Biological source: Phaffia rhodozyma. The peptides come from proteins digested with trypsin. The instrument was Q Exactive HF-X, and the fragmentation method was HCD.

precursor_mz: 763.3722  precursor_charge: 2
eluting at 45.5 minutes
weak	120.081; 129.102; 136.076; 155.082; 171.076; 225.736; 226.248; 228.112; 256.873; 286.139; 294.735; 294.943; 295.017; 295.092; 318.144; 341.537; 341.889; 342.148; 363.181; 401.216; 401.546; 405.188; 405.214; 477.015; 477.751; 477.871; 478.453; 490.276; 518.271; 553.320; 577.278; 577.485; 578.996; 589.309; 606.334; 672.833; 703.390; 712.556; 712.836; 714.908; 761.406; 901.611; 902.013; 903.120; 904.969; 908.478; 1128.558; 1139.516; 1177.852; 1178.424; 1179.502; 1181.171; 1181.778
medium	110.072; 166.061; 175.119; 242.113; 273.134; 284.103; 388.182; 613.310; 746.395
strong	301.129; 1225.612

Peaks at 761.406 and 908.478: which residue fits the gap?
For a gap of 147.072, the match is phenylalanine (F), with residue mass 147.068.

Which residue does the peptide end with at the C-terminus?
Arginine, i.e. R.

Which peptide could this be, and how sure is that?
YHPGYFGK(gg)VGMR
Probability: 99%

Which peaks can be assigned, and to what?
110.072 (imm H) | 120.081 (imm F) | 136.076 (imm Y) | 155.082 (PG internal) | 175.119 (y1) | 273.134 (a2) | 301.129 (b2) | 318.144 (PGY internal) | 363.181 (y3) | 613.310 (y10(2+)) | 761.406 (y6) | 908.478 (y7) | 1128.558 (y9) | 1225.612 (y10)

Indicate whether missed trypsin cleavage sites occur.
Count: 0.